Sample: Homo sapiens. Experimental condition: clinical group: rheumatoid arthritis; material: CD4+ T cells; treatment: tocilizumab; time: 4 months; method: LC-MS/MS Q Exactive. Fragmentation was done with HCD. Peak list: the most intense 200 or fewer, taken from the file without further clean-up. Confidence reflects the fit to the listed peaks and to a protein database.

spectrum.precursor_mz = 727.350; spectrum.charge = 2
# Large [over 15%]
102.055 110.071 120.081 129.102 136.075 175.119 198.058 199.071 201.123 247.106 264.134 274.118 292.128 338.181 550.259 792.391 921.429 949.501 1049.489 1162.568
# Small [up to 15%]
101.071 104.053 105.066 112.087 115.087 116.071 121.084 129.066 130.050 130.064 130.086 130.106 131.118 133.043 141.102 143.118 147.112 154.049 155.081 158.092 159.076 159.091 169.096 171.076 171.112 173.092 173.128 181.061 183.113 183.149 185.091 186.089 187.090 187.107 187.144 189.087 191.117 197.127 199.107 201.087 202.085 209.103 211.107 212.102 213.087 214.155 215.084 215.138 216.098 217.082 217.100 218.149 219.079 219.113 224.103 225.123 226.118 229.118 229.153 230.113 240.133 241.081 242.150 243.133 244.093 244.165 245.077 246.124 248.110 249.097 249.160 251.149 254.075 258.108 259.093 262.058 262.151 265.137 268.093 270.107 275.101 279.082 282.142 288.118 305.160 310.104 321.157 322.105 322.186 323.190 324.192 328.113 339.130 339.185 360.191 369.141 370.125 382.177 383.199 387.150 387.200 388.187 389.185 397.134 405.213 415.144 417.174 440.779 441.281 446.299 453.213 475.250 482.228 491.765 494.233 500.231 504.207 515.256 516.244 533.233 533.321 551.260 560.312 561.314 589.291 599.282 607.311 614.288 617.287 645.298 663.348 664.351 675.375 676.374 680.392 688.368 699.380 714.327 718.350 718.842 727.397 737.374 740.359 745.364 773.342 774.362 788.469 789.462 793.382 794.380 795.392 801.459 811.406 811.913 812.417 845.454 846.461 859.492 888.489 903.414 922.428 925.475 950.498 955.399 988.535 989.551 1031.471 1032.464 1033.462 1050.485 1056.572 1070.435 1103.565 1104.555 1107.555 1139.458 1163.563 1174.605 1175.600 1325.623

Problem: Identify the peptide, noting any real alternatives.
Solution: {"QYIQEEIPN(deam)YR": 0.99}

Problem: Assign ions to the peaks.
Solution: 101.07 a1, 102.06 imm E, 112.09 imm R-NH3, 136.08 imm Y, 158.09 y1-NH3, 175.12 y1, 185.09 PN(deam)-CO internal, 213.09 PN(deam) internal, 214.16 IQ-CO internal, 215.14 EI-CO internal, 225.12 EI-H2O internal, 230.11 QE-CO internal, 241.08 EE-H2O internal, 242.15 IQ internal, 243.13 EI internal, 258.11 QE internal, 259.09 EE internal, 264.13 a2, 265.14 a2 isotope, 274.12 b2-H2O, 275.10 b2-NH3, 292.13 b2, 321.16 y2-NH3, 338.18 y2, 339.19 y2 isotope, 369.14 QEE-H2O internal, 387.15 QEE internal, 387.20 b3-H2O, 388.19 b3-NH3, 405.21 b3, 453.21 y3, 500.23 IQEE internal, 515.26 b4-H2O, 516.24 b4-NH3, 533.23 y4-NH3, 550.26 y4, 551.26 y4 isotope, 663.35 y5, 664.35 y5 isotope, 718.35 p-H2O++, 718.84 p-NH3++, 773.34 b6-H2O, 792.39 y6, 903.41 y7-H2O, 921.43 y7, 922.43 y7 isotope, 1031.47 y8-H2O, 1032.46 y8-NH3, 1033.46 y8-NH3 isotope, 1049.49 y8, 1050.49 y8 isotope, 1162.57 y9, 1163.56 y9 isotope, 1325.62 y10

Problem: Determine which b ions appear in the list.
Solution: b2 and b3.

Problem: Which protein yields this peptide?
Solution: Phosphoribosyl pyrophosphate synthase-associated protein 1 (PRPSAP1, Q14558), residues 159 to 169.

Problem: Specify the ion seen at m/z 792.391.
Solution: m/z 792.391 is labelled y6, which refers to the last 6 residues (EIPNYR), charge 1+.

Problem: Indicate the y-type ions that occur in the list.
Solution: y1, y2, y3, y4, y5, y6, y7, y8, y9 and y10.